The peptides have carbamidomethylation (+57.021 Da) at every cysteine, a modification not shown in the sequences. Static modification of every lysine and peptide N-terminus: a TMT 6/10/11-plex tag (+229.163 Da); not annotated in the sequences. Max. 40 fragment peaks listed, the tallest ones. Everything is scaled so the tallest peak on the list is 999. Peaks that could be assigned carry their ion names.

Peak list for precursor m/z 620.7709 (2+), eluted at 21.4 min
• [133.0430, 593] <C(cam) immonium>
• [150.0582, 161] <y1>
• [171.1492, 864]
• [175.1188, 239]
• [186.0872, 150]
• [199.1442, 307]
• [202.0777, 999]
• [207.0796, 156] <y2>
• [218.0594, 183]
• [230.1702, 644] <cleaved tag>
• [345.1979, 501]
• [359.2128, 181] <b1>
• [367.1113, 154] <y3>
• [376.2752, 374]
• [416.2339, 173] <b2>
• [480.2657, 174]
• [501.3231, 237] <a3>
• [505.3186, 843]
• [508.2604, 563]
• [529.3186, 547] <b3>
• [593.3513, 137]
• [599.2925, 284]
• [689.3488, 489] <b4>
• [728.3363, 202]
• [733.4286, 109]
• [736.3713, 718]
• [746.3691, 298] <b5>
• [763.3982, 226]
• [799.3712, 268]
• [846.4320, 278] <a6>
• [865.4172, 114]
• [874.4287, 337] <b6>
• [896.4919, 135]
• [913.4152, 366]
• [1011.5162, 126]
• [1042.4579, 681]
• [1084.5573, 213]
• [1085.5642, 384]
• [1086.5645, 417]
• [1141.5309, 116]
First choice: EGICGQCGM
How sure: very high
Modifications: only the fixed ones | Precursor error: +1.9 ppm | Share of listed intensity explained: 30% | Bond coverage: 8 of 8

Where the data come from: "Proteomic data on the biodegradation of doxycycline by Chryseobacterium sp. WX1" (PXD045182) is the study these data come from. The sample analysed here came from Chryseobacterium sp. P567. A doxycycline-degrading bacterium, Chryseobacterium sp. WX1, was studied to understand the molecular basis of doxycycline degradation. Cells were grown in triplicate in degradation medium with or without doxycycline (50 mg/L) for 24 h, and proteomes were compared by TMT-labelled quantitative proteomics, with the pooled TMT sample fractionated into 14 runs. Experimental condition: strain: WX1; material: cells; time: 24 h; medium: doxycycline degradation medium. The proteins were cleaved with trypsin. Instrument: Orbitrap Exploris 480, HCD.